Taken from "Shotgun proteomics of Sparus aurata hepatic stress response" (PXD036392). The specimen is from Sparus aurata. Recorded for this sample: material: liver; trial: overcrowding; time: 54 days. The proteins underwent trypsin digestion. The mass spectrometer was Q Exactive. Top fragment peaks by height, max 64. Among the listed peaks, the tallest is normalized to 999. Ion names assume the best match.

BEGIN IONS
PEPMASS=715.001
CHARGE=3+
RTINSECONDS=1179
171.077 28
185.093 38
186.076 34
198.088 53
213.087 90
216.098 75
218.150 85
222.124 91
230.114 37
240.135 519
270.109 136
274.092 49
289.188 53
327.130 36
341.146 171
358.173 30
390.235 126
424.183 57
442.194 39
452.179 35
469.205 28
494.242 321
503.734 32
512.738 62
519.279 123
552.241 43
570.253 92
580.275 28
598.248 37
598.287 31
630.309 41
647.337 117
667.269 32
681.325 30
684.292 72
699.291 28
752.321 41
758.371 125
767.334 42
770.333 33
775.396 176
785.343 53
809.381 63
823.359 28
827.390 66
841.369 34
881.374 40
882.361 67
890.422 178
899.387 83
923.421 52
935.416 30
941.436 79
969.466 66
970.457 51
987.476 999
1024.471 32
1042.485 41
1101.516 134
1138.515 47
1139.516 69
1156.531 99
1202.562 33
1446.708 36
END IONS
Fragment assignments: y2 218.150 | y3 289.188 | y4 390.235 | y5 519.279 | y6 647.337 | y7 775.396 | y8 890.422 | y9 987.476 | y9++ 494.242 | y10 1101.516 | y11 1202.562 | b6 598.287 | b8 827.390 | b9 941.436 | b10 1042.485 | b11 1156.531 | y6-NH3 630.309 | y7-NH3 758.371 | y9-H2O 969.466 | y9-NH3 970.457 | b2-H2O 240.135 | b6-H2O 580.275 | b7-H2O 681.325 | b8-H2O 809.381 | b9-H2O 923.421 | b10-H2O 1024.471 | b10-H2O++ 512.738 | b11-H2O 1138.515 | b11-NH3++ 570.253 | internal PD-CO 185.093 | internal NT-H2O 198.088 | internal PD 213.087 | internal NT 216.098 | internal TQ 230.114 | internal PGD 270.109 | internal NPD 327.130 | internal PDQ 341.146 | internal PGDAT 442.194 | internal PDQQ 469.205 | internal PDQQE 598.248 | internal PDQQET 699.291
Leading candidate: EKPGDATQNTNPDQQETAAK
Probability correct: 0.99
Modified residues: none; Taxon: Sparus aurata; Precursor neutral mass: 2141.981 Da; Order not shown by the fragments: E1-A6, T7-Q8, A19-K20